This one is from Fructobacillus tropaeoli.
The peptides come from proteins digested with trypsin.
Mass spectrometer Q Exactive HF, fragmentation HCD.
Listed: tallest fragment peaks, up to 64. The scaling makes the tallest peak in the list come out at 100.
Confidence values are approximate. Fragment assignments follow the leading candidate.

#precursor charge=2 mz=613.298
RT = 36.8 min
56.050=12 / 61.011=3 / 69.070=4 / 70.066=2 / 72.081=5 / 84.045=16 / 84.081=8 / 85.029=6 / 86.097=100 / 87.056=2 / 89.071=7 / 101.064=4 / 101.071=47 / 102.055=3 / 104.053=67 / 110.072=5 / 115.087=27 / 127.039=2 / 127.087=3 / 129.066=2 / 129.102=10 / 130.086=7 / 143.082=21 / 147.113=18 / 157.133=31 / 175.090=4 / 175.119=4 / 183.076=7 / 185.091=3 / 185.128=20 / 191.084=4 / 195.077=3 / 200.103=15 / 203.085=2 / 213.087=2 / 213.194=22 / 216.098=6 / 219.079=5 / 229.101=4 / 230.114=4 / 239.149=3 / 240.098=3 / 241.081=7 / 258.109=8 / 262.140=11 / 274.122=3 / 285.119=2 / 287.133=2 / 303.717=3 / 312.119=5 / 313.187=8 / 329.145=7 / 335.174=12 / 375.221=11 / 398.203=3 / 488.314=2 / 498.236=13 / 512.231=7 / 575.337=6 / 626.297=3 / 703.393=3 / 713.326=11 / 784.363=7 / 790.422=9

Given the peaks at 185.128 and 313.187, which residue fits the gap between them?
Gap of 128.059 observed, consistent with residue mass 128.059 for glutamine (Q).

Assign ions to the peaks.
- 147.113: y1
- 335.174: y3
- 498.236: y4
- 626.297: y5
- 713.326: y6
- 784.363: y7
- 185.128: b2
- 313.187: b3
- 129.102: y1-H2O
- 130.086: y1-NH3
- 512.231: y9-H2O++
- 157.133: a2
- 200.103: internal AQ
- 216.098: internal SQ
- 230.114: internal QE-CO
- 240.098: internal QE-H2O
- 258.109: internal QE
- 287.133: internal ASQ
- 329.145: internal AQE
- 84.045: immonium E-H2O
- 84.081: immonium K-NH3
- 86.097: immonium L/I
- 101.071: immonium Q
- 102.055: immonium E
- 104.053: immonium M

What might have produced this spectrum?
IAQEASQYGMK (99%)

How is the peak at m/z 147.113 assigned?
Ion: y1. m/z: 147.113. Corresponds to the last residue (K), charge 1+.